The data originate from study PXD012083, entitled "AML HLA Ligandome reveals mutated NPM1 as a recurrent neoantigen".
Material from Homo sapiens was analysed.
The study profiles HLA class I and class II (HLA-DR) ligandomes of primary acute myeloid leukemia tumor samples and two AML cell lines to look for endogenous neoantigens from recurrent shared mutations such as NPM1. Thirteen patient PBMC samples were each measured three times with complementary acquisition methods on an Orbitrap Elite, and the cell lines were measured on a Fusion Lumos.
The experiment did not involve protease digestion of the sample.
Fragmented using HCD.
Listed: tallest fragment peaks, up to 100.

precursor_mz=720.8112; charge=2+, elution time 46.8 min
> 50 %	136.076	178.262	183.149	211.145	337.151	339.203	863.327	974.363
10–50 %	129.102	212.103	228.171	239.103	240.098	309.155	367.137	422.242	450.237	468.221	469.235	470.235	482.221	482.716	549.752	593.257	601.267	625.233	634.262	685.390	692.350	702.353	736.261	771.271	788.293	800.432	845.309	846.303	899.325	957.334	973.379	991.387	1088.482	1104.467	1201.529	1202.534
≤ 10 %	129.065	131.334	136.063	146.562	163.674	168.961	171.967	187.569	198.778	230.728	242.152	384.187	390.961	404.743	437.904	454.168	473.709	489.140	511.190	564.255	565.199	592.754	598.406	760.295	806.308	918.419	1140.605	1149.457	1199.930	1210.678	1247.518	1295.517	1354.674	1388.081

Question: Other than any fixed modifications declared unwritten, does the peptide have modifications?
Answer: The answer is yes: cyclisation to pyroglutamate on the N-terminus.

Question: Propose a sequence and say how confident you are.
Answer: {"(pyro)-QQPLQGGDHSGNYG": 0.99}

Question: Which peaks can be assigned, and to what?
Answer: 136.08 immonium Y; 183.15 int(PL-CO); 211.15 int(PL); 212.10 a2; 239.10 y2; 240.10 b2; 242.15 int(LQ); 309.16 a3; 337.15 b3; 339.20 int(QPL); 367.14 int(GGDH); 422.24 a4; 450.24 b4; 592.75 b12-H2O++; 593.26 b12-NH3++; 601.27 y12++; 634.26 y6; 692.35 b7; 788.29 y8-H2O; 806.31 y8; 845.31 y9-H2O; 846.30 y9-NH3; 863.33 y9; 973.38 y10-H2O; 974.36 y10-NH3; 991.39 y10; 1088.48 b11; 1104.47 y11; 1201.53 y12; 1202.53 b12

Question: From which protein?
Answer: Heterogeneous nuclear ribonucleoprotein Q (SYNCRIP, O60506), residues 592 to 605.